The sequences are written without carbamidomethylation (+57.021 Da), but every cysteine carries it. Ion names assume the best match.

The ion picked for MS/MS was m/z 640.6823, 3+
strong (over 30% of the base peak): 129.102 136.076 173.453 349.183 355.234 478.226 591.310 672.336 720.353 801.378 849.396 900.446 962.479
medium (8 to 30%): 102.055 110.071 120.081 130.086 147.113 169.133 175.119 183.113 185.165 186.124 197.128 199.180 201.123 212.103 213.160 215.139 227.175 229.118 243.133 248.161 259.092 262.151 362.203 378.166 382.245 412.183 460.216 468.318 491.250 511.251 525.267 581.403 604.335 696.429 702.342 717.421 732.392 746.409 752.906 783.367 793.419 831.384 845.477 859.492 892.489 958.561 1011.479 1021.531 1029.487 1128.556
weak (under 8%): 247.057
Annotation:
102.055,imm. E
136.076,imm. Y
175.119,y1
185.165,int. VI-CO
199.180,a2
201.123,int. ID-CO
213.160,int. VI
215.139,int. IE-CO
227.175,b2
229.118,int. ID
243.133,int. IE
259.092,int. EE
262.151,y2
349.183,y3
355.234,b3
378.166,int. DYV
460.216,y4-H2O
468.318,b4
478.226,y4
491.250,int. IDYV
581.403,b5
591.310,y5
696.429,b6
702.342,y6-H2O
720.353,y6
831.384,y7-H2O
849.396,y7
859.492,b7
958.561,b8
962.479,y8
Best match: LLQIIDYVIEEIESSR, probability 50%; or LLQLIDYVIEEIESSR, probability 50%
Mass alone cannot separate the I and L versions.
Measured neutral mass: 1919.025 Da
Likely co-fragmented peptide: GKPVPNAEVEVEFYNTK [z=3] - y1 147.113, b2 186.124, y2 248.161, y3 362.203, b4 382.245, y4 525.267, y5 672.336, b8 793.419, y6 801.378, b9 892.489, y7 900.446, b10 1021.531, y8 1029.487, y9 1128.556

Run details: The study covers Sulfurospirillum multivorans and Sulfurospirillum cavolei NBRC 109482. Recorded for this sample: material: cells; extract: crude extract, short SDS gel cleanup. Peptides were produced with trypsin as the protease. Fragmentation by HCD; spectra measured on Orbitrap Fusion.